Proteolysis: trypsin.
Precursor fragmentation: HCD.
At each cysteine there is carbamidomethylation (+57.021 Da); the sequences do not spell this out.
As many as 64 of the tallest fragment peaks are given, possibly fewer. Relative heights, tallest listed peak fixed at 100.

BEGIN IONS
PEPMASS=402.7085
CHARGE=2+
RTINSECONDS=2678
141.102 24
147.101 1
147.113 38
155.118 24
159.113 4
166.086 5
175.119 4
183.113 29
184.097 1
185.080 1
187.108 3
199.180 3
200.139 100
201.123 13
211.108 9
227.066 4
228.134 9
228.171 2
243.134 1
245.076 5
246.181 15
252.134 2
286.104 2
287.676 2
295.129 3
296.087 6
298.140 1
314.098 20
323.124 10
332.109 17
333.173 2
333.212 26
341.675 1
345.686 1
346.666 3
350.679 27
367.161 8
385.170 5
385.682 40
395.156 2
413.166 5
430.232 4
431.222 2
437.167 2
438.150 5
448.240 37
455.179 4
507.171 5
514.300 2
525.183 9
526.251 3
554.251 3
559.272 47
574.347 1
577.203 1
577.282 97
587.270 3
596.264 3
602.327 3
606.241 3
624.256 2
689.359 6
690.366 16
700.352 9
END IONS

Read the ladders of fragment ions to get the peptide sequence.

Taking the precursor at m/z 402.7085 with its charge of 2+, we get a neutral mass of 803.402 Da.

y ladder, starting at 19.018 for water plus a proton, read from the C-terminus:
y1 147.113: +128.095 = K
y2 246.181: +99.068 = V
y3 333.212: +87.031 = S
y4 448.240: +115.028 = D
y5 577.282: +129.042 = E
y6 690.366: +113.084 = L/I
Remainder from the last y ion to MH+: 114.04 = N

Peptide match NIEDSVK; calc. mass 803.402 Da. These steps cannot tell L from I.

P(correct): 99%
Matched peaks:
147.113,y1+
246.181,y2+
333.212,y3+
448.240,y4+
577.282,y5+
690.366,y6+
345.686,y6++
228.134,b2+
228.171,y2-H2O+
430.232,y4-H2O+
559.272,y5-H2O+
211.108,b2-NH3+
455.179,b4-NH3+
200.139,a2+
159.113,int. SV-CO
187.108,int. SV
227.066,int. ED-H2O
243.134,int. IE
245.076,int. ED
314.098,int. EDS-H2O
332.109,int. EDS